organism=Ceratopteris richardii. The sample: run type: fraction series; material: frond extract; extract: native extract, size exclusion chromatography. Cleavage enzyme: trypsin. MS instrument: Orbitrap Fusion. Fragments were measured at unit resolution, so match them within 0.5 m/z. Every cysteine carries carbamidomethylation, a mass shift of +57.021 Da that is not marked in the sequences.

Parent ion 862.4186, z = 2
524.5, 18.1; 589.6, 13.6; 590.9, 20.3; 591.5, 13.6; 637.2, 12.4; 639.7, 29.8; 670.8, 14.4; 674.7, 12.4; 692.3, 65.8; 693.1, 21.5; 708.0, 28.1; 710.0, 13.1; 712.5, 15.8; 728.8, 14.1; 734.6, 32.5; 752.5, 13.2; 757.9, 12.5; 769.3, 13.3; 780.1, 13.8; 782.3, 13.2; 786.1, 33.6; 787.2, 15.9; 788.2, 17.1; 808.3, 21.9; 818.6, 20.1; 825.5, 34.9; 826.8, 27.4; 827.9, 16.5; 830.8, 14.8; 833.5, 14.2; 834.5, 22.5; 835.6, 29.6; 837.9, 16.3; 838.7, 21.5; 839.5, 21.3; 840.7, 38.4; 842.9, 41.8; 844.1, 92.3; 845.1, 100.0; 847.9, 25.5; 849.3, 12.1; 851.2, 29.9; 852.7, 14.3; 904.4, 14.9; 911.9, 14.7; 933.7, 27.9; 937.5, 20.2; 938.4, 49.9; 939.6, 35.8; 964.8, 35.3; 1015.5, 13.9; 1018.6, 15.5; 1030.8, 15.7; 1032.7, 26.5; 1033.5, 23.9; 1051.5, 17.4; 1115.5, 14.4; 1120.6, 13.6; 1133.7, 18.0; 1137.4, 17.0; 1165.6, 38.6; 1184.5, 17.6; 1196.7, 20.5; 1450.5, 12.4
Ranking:
1. SSAQNANIFVTSN(deam)DVR - 90%
PTMs: deamidation on N13
Chemical formula: C71H114N22O28
Monoisotopic mass: 1722.8173 Da
Error: +3.1 ppm
Cleavages seen: 6 of 15
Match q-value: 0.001
Precursor neutral mass: 1722.823 Da
Order not fixed by the main ion series: S1-A6, F9-V10, S12-D14, V15-R16
Annotation:
692.3  y6
938.4  y8
1051.5  y9
1165.6  y10
1032.7  b10
1133.7  b11
1450.5  b14
769.3  b8-NH3
1015.5  b10-NH3
1115.5  b11-H2O
693.1  y6 M+1
939.6  y8 M+1